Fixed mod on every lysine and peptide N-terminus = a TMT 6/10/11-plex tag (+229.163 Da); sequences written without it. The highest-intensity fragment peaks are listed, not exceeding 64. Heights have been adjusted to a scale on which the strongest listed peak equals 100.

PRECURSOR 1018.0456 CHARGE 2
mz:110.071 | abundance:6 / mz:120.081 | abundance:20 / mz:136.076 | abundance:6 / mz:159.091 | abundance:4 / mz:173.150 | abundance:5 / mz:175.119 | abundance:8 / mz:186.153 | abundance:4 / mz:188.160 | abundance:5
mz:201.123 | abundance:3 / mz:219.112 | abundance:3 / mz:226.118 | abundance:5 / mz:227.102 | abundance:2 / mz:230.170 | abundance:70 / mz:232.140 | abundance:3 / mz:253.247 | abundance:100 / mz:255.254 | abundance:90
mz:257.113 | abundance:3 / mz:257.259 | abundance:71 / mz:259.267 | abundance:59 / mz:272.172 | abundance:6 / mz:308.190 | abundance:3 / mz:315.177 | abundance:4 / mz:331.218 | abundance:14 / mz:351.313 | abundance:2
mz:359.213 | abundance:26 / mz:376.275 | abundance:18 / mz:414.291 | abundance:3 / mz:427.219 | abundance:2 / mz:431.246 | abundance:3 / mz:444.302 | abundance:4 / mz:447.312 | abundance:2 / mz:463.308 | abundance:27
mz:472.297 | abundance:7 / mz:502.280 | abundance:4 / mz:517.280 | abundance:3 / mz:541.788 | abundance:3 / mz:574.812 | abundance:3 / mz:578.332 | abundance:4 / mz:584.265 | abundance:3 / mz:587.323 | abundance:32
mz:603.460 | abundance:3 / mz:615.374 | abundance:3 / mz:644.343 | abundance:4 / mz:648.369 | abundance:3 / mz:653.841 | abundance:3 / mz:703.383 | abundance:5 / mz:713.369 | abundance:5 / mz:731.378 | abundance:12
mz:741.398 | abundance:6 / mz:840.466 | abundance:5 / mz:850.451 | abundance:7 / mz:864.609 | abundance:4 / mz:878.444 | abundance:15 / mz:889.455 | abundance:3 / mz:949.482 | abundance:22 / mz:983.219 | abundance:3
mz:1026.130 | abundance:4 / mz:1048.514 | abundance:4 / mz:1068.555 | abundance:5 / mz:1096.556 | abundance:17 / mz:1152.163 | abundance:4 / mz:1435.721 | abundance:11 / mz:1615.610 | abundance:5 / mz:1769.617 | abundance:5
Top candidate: ELDGSFAFVVYDSK, probability 99%
Error: +2.5 ppm; Share of listed intensity explained: 42%; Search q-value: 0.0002; Organism: Pisum sativum; Observed mass: 2034.077 Da; Residues the ladder does not order: none
Peak annotations:
mz:110.071 | abundance:6 | annotation:unassigned / mz:120.081 | abundance:20 | annotation:imm. F / mz:136.076 | abundance:6 | annotation:imm. Y / mz:159.091 | abundance:4 | annotation:unassigned / mz:173.150 | abundance:5 | annotation:unassigned / mz:175.119 | abundance:8 | annotation:unassigned / mz:186.153 | abundance:4 | annotation:unassigned / mz:188.160 | abundance:5 | annotation:unassigned
mz:201.123 | abundance:3 | annotation:unassigned / mz:219.112 | abundance:3 | annotation:unassigned / mz:226.118 | abundance:5 | annotation:unassigned / mz:227.102 | abundance:2 | annotation:unassigned / mz:230.170 | abundance:70 | annotation:whole tag / mz:232.140 | abundance:3 | annotation:unassigned / mz:253.247 | abundance:100 | annotation:unassigned / mz:255.254 | abundance:90 | annotation:unassigned
mz:257.113 | abundance:3 | annotation:unassigned / mz:257.259 | abundance:71 | annotation:unassigned / mz:259.267 | abundance:59 | annotation:unassigned / mz:272.172 | abundance:6 | annotation:unassigned / mz:308.190 | abundance:3 | annotation:unassigned / mz:315.177 | abundance:4 | annotation:unassigned / mz:331.218 | abundance:14 | annotation:a1 / mz:351.313 | abundance:2 | annotation:unassigned
mz:359.213 | abundance:26 | annotation:b1 / mz:376.275 | abundance:18 | annotation:y1 / mz:414.291 | abundance:3 | annotation:unassigned / mz:427.219 | abundance:2 | annotation:unassigned / mz:431.246 | abundance:3 | annotation:unassigned / mz:444.302 | abundance:4 | annotation:a2 / mz:447.312 | abundance:2 | annotation:unassigned / mz:463.308 | abundance:27 | annotation:y2
mz:472.297 | abundance:7 | annotation:b2 / mz:502.280 | abundance:4 | annotation:unassigned / mz:517.280 | abundance:3 | annotation:unassigned / mz:541.788 | abundance:3 | annotation:unassigned / mz:574.812 | abundance:3 | annotation:unassigned / mz:578.332 | abundance:4 | annotation:y3 / mz:584.265 | abundance:3 | annotation:unassigned / mz:587.323 | abundance:32 | annotation:b3
mz:603.460 | abundance:3 | annotation:unassigned / mz:615.374 | abundance:3 | annotation:unassigned / mz:644.343 | abundance:4 | annotation:b4 / mz:648.369 | abundance:3 | annotation:unassigned / mz:653.841 | abundance:3 | annotation:unassigned / mz:703.383 | abundance:5 | annotation:a5 / mz:713.369 | abundance:5 | annotation:b5-H2O / mz:731.378 | abundance:12 | annotation:b5
mz:741.398 | abundance:6 | annotation:y4 / mz:840.466 | abundance:5 | annotation:y5 / mz:850.451 | abundance:7 | annotation:a6 / mz:864.609 | abundance:4 | annotation:unassigned / mz:878.444 | abundance:15 | annotation:b6 / mz:889.455 | abundance:3 | annotation:unassigned / mz:949.482 | abundance:22 | annotation:b7 / mz:983.219 | abundance:3 | annotation:unassigned
mz:1026.130 | abundance:4 | annotation:unassigned / mz:1048.514 | abundance:4 | annotation:unassigned / mz:1068.555 | abundance:5 | annotation:a8 / mz:1096.556 | abundance:17 | annotation:b8 / mz:1152.163 | abundance:4 | annotation:unassigned / mz:1435.721 | abundance:11 | annotation:unassigned / mz:1615.610 | abundance:5 | annotation:unassigned / mz:1769.617 | abundance:5 | annotation:unassigned

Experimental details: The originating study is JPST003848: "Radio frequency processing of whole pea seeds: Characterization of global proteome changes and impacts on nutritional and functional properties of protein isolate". Sample: Lathyrus oleraceus subsp. oleraceus. The sample: material: seed protein isolate. Protein cleavage by trypsin. The instrument was Q Exactive.